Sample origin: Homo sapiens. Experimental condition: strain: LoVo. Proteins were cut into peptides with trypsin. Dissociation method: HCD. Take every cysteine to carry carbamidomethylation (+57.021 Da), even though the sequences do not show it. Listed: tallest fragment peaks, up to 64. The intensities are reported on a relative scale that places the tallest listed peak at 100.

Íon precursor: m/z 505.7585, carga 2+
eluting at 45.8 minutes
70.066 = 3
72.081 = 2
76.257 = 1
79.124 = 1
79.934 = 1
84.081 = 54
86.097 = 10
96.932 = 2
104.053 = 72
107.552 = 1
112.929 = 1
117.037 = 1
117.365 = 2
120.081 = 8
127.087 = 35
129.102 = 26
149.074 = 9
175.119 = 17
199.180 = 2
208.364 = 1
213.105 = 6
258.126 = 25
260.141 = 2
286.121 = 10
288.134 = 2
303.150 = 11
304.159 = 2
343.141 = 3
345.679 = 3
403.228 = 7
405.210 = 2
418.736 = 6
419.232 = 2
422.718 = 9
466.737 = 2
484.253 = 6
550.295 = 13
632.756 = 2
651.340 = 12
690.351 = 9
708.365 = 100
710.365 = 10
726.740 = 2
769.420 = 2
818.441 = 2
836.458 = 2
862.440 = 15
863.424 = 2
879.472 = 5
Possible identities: {"(carb)-MKGTFVER": "99%"}
Mods: carbamylation on the N-terminus
Chemical formula: C43H71N13O13S
Precursor error: +0.9 ppm
Intensity explained: 64%
Bonds covered: 7 of 7
Source protein: U1 small nuclear ribonucleoprotein A (SNRPA, P09012)
Residues: 97-104
Taxon: Homo sapiens
Residues whose order the peaks leave open: none
Matched peaks: y_1 175.119, y_2 304.159, y_3 403.228, y_4 550.295, y_5 651.340, y_6 708.365, y_7 836.458, y_7²⁺ 418.736, b_2 303.150, y_6-H2O 690.351, y_6-H2O²⁺ 345.679, y_7-H2O 818.441, b_2-NH3 286.121, b_3-NH3 343.141, int. GTFV 405.210, Imm-V 72.081, Imm-K-NH3 84.081, Imm-M 104.053, Imm-F 120.081